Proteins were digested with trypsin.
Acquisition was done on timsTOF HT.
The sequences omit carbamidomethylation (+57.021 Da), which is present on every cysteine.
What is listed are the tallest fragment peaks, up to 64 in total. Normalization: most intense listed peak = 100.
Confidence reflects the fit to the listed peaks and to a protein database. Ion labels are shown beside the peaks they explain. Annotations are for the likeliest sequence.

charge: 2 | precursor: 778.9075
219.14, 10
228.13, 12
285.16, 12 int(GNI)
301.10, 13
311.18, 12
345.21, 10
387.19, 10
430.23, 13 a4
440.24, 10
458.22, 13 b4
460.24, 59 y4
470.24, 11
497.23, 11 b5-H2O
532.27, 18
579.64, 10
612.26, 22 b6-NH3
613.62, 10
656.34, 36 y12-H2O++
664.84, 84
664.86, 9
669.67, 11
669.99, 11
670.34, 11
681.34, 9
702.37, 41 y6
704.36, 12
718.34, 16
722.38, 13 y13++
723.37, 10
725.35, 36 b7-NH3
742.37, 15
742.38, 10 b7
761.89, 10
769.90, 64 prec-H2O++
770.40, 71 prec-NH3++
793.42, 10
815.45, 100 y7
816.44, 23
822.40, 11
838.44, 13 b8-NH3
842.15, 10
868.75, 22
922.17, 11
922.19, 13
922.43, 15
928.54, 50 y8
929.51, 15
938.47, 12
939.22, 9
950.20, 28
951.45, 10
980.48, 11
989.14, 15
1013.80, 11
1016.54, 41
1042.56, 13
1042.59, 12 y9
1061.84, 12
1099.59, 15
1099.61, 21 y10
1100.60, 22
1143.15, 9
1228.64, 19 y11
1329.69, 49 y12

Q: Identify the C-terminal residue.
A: K = lysine.

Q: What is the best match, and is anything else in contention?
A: LNTEGNIIEIDPTK
ID confidence: 99%

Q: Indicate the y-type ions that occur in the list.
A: y4, y6, y7, y8, y9, y10, y11, y12 and y13.

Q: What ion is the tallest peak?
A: Identity of m/z 815.45: y7 - the last 7 residues (IEIDPTK), charge 1+.